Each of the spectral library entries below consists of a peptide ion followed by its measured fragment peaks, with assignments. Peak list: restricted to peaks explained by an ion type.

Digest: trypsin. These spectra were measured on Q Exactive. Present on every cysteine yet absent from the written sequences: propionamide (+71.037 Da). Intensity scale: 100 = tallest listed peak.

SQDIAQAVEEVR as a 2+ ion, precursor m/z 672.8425
101.072 11 imm. Q
102.055 7 imm. E
171.114 7 internal-AV
175.119 35 y1+
185.129 11 internal-IA
199.072 13 b2-NH3+
200.104 13 internal-AQ
201.124 32 internal-DI-CO
216.098 62 b2+
229.120 12 internal-DI
244.093 11 internal-QD
274.188 23 y2+
300.157 7 internal-DIA
314.100 25 b3-NH3+
331.125 100 b3+
403.231 10 y3+
416.215 13 a4+
444.210 8 b4+
532.274 14 y4+
631.344 20 y5+
702.380 32 y6+
813.413 10 b8+
830.437 35 y7+
901.476 84 y8+
1014.557 23 y9+
1129.589 46 y10+
Posterior probability: 99%

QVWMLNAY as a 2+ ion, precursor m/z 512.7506
101.071 9 a1+
104.053 10 imm. M
136.076 100 imm. Y
158.092 14 internal-NA-CO
159.092 47 imm. W
182.081 86 y1+
186.087 9 internal-NA
200.140 24 a2+
210.123 11 b2-H2O+
217.136 8 internal-ML-CO
228.134 34 b2+
235.107 11 y2-H2O+
245.131 7 internal-ML
253.119 20 y2+
286.154 7 internal-VW
290.134 10 internal-WM-CO
318.128 15 internal-WM
396.205 13 b3-H2O+
397.188 28 b3-NH3+
414.212 34 b3+
431.209 6 internal-WML
527.242 19 b4-H2O+
528.231 11 b4-NH3+
545.255 24 b4+
640.329 7 b5-H2O+
658.335 8 b5+
754.366 7 b6-H2O+
826.398 6 b7-NH3+
Posterior probability: 99%

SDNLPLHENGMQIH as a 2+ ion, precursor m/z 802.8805
101.072 11 imm. Q
104.053 11 imm. M
110.072 54 imm. H
156.077 100 y1+
200.140 10 internal-NL-CO
203.067 10 b2+
228.135 5 internal-NL
251.150 6 y2-H2O+
269.162 19 y2+
289.114 5 a3+
317.109 40 b3+
402.198 9 a4+
430.193 9 b4+
440.217 8 internal-DNLP
483.217 12 y8++
494.235 6 internal-LHEN
585.281 5 y5+
588.287 20 y10++
699.327 9 y6+
777.389 7 b7+
810.359 11 y7-H2O+
828.372 8 y7+
906.430 6 b8+
965.427 16 y8+
1077.494 6 b10+
1078.510 6 y9+
1175.566 28 y10+
1208.539 10 b11+
1336.603 14 b12+
1449.683 6 b13+
Posterior probability: 99%

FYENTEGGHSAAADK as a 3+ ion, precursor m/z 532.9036
102.056 7 imm. E
110.072 15 imm. H
120.081 100 imm. F
129.102 16 y1-H2O+
130.087 10 y1-NH3+
136.076 79 imm. Y
147.113 16 y1+
159.077 8 internal-SA
198.087 3 internal-NT-H2O
216.098 7 internal-NT
226.083 6 internal-EN-H2O
244.093 6 internal-EN
262.140 11 y2+
265.119 8 internal-YE-CO
283.144 46 a2+
293.113 6 internal-YE
311.137 6 b2+
333.178 7 y3+
404.215 6 y4+
407.201 6 y9++
462.712 5 y10-H2O++
475.254 6 y5+
513.239 4 y11-H2O++
522.244 7 y11++
562.288 9 y6+
570.750 4 y12-NH3++
579.268 5 y12++
634.779 6 y13-H2O++
643.785 4 y13++
699.340 5 y7+
725.309 3 y14++
756.366 4 y8+
813.386 17 y9+
924.418 3 y10-H2O+
942.428 7 y10+
1043.478 6 y11+
Posterior probability: 99%

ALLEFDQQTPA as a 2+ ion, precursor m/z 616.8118
101.071 9 imm. Q
120.081 8 imm. F
157.134 23 a2+
185.129 21 b2+
187.108 100 y2+
288.155 6 y3+
298.212 8 b3+
372.151 3 internal-DQQ
391.161 4 internal-FDQ
427.258 6 b4+
505.234 4 internal-LEFD
945.470 2 b8+
Posterior probability: 98%

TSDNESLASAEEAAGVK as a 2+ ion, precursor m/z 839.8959
129.103 21 y1-H2O+
130.086 9 y1-NH3+
147.113 18 y1+
161.092 14 a2+
171.077 11 b2-H2O+
189.087 20 b2+
286.103 12 b3-H2O+
303.203 19 y3+
304.115 10 b3+
374.242 25 y4+
418.157 12 b4+
445.277 21 y5+
446.151 10 internal-SDNE
530.172 9 b5-NH3+
547.200 20 b5+
574.322 14 y6+
703.362 16 y7+
774.403 24 y8+
861.434 73 y9+
932.470 100 y10+
1045.553 35 y11+
1132.587 57 y12+
1261.622 11 y13+
Posterior probability: 99%